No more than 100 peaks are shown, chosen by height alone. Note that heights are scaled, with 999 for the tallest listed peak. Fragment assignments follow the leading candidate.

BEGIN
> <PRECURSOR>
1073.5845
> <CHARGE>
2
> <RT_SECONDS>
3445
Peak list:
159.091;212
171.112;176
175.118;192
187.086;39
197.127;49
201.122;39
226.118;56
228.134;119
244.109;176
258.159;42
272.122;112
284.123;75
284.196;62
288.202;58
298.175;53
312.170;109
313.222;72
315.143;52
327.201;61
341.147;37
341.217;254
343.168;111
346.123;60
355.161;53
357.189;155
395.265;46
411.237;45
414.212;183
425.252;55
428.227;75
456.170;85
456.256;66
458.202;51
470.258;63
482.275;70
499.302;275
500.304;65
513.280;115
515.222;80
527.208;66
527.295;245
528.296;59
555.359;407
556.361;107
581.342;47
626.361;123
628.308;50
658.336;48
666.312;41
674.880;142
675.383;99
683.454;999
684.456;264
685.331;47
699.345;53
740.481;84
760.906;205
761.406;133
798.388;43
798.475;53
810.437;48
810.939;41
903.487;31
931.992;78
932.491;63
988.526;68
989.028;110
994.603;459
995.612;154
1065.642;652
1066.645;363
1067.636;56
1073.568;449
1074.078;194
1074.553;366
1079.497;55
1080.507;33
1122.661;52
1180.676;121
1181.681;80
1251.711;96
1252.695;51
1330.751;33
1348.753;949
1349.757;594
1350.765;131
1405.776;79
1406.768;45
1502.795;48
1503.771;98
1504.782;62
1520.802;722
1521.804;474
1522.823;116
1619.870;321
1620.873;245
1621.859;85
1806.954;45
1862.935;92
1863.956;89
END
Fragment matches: y1 at 175.12, y2 at 288.20, y5 at 555.36, y6 at 683.45, y7 at 798.48, y9 at 994.60, y10 at 1065.64, y12 at 1251.71, y13 at 1348.75, y13^2 at 674.88, y14 at 1520.80, y14^2 at 760.91, y15 at 1619.87, y15^2 at 810.44, y17^2 at 931.99, y18^2 at 988.53, b2 at 171.11, b3 at 284.20, b4 at 341.22, b5 at 527.30, b6 at 626.36, y13-H2O at 1330.75, y14-H2O at 1502.80, y14-NH3 at 1503.77, a4 at 313.22, a5 at 499.30, PV internal at 197.13, GW internal at 244.11, VD[+57.0215] internal at 272.12, PAD internal at 284.12, D[+57.0215]PA internal at 341.15, PADA internal at 355.16, IGW internal at 357.19, D[+57.0215]PAD internal at 456.17, VIGW internal at 456.26, WVD[+57.0215] internal at 458.20, GWVD[+57.0215] internal at 515.22, Imm-W at 159.09, a5 isotope at 500.30, b5 isotope at 528.30, y5 isotope at 556.36, y13^2 isotope at 675.38, y6 isotope at 684.46, y14^2 isotope at 761.41, y15^2 isotope at 810.94, y17^2 isotope at 932.49, y18^2 isotope at 989.03, y9 isotope at 995.61, y10 isotope at 1066.65, y13 isotope at 1349.76, y13 2nd isotope at 1350.77, y14-NH3 isotope at 1504.78, y14 isotope at 1521.80, y15 isotope at 1620.87
Candidate: AVIGWVD[+57.0215]PADAPVDKPGLLR
Estimated confidence: 0.75
Could also be: none

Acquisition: Material from Phaeodactylum tricornutum was analysed. Sample conditions: material: cells. Enzyme used for proteolysis: trypsin. The instrument was Q Exactive Plus.